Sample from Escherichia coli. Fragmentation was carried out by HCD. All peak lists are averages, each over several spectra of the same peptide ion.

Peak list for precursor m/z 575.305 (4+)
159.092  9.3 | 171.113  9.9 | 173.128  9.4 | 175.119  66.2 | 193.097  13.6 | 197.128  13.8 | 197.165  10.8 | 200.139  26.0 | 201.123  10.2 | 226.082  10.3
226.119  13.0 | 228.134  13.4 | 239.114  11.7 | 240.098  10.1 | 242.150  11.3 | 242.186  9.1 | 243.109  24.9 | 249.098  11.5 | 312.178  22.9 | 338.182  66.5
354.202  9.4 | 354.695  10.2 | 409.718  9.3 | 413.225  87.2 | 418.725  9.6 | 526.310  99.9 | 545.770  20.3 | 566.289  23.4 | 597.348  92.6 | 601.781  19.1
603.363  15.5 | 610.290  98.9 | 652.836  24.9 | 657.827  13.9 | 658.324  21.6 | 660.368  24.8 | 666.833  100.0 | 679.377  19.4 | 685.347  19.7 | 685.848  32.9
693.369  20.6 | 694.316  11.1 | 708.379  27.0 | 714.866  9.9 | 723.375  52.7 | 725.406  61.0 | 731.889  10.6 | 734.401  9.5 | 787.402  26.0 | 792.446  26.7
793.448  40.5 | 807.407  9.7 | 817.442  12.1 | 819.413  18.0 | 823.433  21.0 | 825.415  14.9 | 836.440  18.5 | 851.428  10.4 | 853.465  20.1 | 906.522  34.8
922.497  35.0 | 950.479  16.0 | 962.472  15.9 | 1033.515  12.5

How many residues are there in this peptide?
Residues: 19.

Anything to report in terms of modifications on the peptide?
Reportable modification: yes; deamidation on N7.

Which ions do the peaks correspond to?
171.113 = int. LG | 175.119 = y1 | 239.114 = int. TH | 242.150 = int. LQ | 242.186 = b2 | 312.178 = y2 | 354.202 = y6-H2O++ | 354.695 = y6-NH3++ | 413.225 = y3 | 418.725 = y7-NH3++ | 526.310 = y4 | 545.770 = b9++ | 597.348 = y5 | 601.781 = b10-NH3++ | 610.290 = b10++ | 657.827 = b11-H2O++ | 658.324 = b11-NH3++ | 666.833 = b11++ | 708.379 = y6-NH3 | 714.866 = b12-NH3++ | 723.375 = b12++ | 725.406 = y6 | 787.402 = b13++ | 807.407 = b7-H2O | 825.415 = b7 | 836.440 = y7-NH3 | 851.428 = b14++ | 853.465 = y7 | 962.472 = b8

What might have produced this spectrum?
KLGYTFN[+0.9840]HQELLQQALTHR
How sure: secure, 99%

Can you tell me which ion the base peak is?
At m/z 666.833: b11++, corresponding to the first 11 residues (KLGYTFNHQEL), charge 2+.

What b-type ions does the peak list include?
b2, b7, b8, b9, b10, b11, b12, b13 and b14.